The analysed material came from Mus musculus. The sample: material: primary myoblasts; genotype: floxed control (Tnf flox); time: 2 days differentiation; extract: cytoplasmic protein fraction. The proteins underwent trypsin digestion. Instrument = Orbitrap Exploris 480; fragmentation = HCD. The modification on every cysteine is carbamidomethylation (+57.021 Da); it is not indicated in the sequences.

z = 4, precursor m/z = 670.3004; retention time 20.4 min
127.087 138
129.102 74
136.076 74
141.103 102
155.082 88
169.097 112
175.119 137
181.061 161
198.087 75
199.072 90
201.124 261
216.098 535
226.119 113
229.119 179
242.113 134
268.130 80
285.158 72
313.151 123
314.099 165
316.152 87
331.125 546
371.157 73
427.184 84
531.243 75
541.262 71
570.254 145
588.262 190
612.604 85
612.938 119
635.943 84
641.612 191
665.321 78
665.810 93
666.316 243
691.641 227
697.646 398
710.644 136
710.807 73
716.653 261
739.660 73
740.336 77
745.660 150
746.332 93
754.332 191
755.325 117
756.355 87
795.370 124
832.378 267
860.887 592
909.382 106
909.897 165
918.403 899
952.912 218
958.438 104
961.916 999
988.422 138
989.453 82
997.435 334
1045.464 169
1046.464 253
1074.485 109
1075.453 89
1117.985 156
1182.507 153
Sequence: SQDLSGPASN[Deamidated]GGVSHTHSYEAQYER
How sure: 99%
Mods: deamidation on N10 | Monoisotopic mass: 2677.1641 Da | Mass error: +3.1 ppm | Matched intensity: 84% | Backbone bonds with an ion: 17 of 24 | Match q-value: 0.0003 | From protein: Ankyrin repeat domain-containing protein 13A (Ankrd13a, Q80UP5) | Taxon: Mus musculus | Observed mass: 2677.172 Da | Stretches of unproven order: S1-Q2, N10-G11, G12-V13, H15-T16, A21-E24
Annotation: 175.119 y1, 666.316 y5, 795.370 y6, 958.438 y7, 1045.464 y8, 1182.507 y9, 710.807 y11^2+, 754.332 y12^2+, 832.378 y14^2+, 918.403 y16^2+, 612.604 y16^3+, 961.916 y17^2+, 641.612 y17^3+, 997.435 y18^2+, 697.646 y19^3+, 1074.485 y20^2+, 716.653 y20^3+, 1117.985 y21^2+, 745.660 y21^3+, 216.098 b2, 331.125 b3, 531.243 b5, 588.262 b6, 756.355 b8, 860.887 b18^2+, 909.382 y16-H2O^2+, 909.897 y16-NH3^2+, 952.912 y17-H2O^2+, 988.422 y18-H2O^2+, 198.087 b2-H2O, 199.072 b2-NH3, 314.099 b3-NH3, 427.184 b4-NH3, 570.254 b6-H2O, 127.087 internal GP-CO, 141.103 internal PA-CO, 155.082 internal GP, 169.097 internal PA, 201.124 internal LS, 226.119 internal GPA, 229.119 internal DL, 242.113 internal SGP, 313.151 internal SGPA, 316.152 internal DLS, 371.157 internal PASN[Deamidated], 136.076 immonium Y, 612.938 y16^3+ iso1